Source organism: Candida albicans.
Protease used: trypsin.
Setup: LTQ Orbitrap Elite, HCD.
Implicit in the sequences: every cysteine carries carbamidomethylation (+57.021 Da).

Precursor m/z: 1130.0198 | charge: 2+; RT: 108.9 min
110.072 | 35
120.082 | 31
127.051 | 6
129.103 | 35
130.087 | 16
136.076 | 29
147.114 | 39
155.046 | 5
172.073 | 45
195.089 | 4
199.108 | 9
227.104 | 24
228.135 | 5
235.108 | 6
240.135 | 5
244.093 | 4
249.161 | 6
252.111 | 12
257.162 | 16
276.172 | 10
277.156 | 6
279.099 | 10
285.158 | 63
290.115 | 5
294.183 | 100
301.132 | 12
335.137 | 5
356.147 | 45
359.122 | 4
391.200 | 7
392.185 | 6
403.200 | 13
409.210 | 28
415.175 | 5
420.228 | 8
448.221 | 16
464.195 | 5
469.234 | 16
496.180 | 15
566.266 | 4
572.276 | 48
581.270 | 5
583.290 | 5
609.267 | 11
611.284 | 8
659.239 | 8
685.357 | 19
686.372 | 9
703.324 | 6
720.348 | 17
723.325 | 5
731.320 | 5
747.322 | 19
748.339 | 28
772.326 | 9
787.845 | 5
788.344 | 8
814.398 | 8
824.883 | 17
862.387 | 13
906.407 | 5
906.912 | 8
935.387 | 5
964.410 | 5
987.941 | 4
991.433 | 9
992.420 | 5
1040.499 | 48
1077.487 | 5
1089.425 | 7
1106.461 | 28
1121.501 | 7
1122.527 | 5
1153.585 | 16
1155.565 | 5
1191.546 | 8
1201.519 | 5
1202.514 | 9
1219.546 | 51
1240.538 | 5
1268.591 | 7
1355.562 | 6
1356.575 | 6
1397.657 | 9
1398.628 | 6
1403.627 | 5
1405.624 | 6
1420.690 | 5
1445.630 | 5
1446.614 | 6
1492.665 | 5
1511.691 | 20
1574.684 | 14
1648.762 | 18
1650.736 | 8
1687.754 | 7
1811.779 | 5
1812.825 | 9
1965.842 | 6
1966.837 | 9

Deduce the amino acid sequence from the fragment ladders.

A precursor at m/z 1130.0198 with charge 2+ means a neutral mass of 2258.025 Da.

Reading from the C-terminal end, the y series starts at water plus a proton (19.018):
y1 147.114: +128.096 = K
y2 294.183: +147.069 = F
y3 409.210: +115.027 = D
y4 572.276: +163.066 = Y
y5 685.357: +113.081 = L/I
y6 814.398: +129.041 = E
y8 1040.499: +226.101 = possibly E + P (order not shown)
y9 1153.585: +113.086 = L/I
y11 1397.657: +244.072 = possibly D + E, or M(+15.99) + P (order not shown)
y12 1511.691: +114.034 = N
y13 1648.762: +137.071 = H
What remains between the final y ion and the whole peptide (MH+)? 610.27 = an unassigned stretch

The b series goes from the N-terminus, and its starting value is a proton (1.007):
b2 172.073: +171.066 = possibly G + N (order not shown)
b3 285.158: +113.085 = L/I
b4 448.221: +163.063 = Y
b5 611.284: +163.063 = Y
b6 748.339: +137.055 = H
b7 862.387: +114.048 = N
b8 991.433: +129.046 = E
b9 1106.461: +115.028 = D
b10 1219.546: +113.085 = L/I
b12 1445.630: +226.084 = possibly E + P (order not shown)
b13 1574.684: +129.054 = E
b14 1687.754: +113.070 = L/I
b16 1965.842: +278.088 = possibly D + Y, or M + M(+15.99) (order not shown)
Last b ion to whole peptide (MH+, less water): 275.18 = possibly F + K (order not shown)

Result: [gap 171.066]LYYHNEDL[gap 226.084]ELYDFK, incomplete where a mass is shown. L stands for leucine or isoleucine, which have the same mass.

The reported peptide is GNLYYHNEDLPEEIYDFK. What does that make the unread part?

GN weighs 171.064, for the gap of 171.066.
PE weighs 226.095, for the gap of 226.084.
Whole peptide: calculated 2258.017 Da, measured 2258.025.

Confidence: almost certain
Matched peaks: 147.114 (y1) | 294.183 (y2) | 409.210 (y3) | 572.276 (y4) | 685.357 (y5) | 814.398 (y6) | 1040.499 (y8) | 1153.585 (y9) | 1397.657 (y11) | 1511.691 (y12) | 1648.762 (y13) | 824.883 (y13^2) | 906.407 (y14^2) | 987.941 (y15^2) | 172.073 (b2) | 285.158 (b3) | 448.221 (b4) | 611.284 (b5) | 748.339 (b6) | 862.387 (b7) | 991.433 (b8) | 1106.461 (b9) | 1219.546 (b10) | 1445.630 (b12) | 723.325 (b12^2) | 1574.684 (b13) | 787.845 (b13^2) | 1687.754 (b14) | 1965.842 (b16) | 129.103 (y1-H2O) | 130.087 (y1-NH3) | 276.172 (y2-H2O) | 277.156 (y2-NH3) | 391.200 (y3-H2O) | 392.185 (y3-NH3) | 155.046 (b2-NH3) | 731.320 (b6-NH3) | 1089.425 (b9-NH3) | 1202.514 (b10-NH3) | 257.162 (a3) | 420.228 (a4) | 583.290 (a5) | 720.348 (a6) | 1191.546 (a10) | 1121.501 (precursor-NH3^2) | 199.108 (int(PE-CO)) | 227.104 (int(PE)) | 228.135 (int(NL)) | 244.093 (int(NE)) | 252.111 (int(HN)) | 279.099 (int(YD)) | 301.132 (int(YH)) | 356.147 (int(PEE)) | 359.122 (int(NED)) | 415.175 (int(YHN)) | 464.195 (int(YYH)) | 469.234 (int(LPEE)) | 496.180 (int(HNED)) | 747.322 (int(PEEIYD)) | 110.072 (imm H) | 120.082 (imm F) | 136.076 (imm Y) | 788.344 (b13^2 isotope) | 906.912 (y14^2 isotope) | 1966.837 (b16 isotope)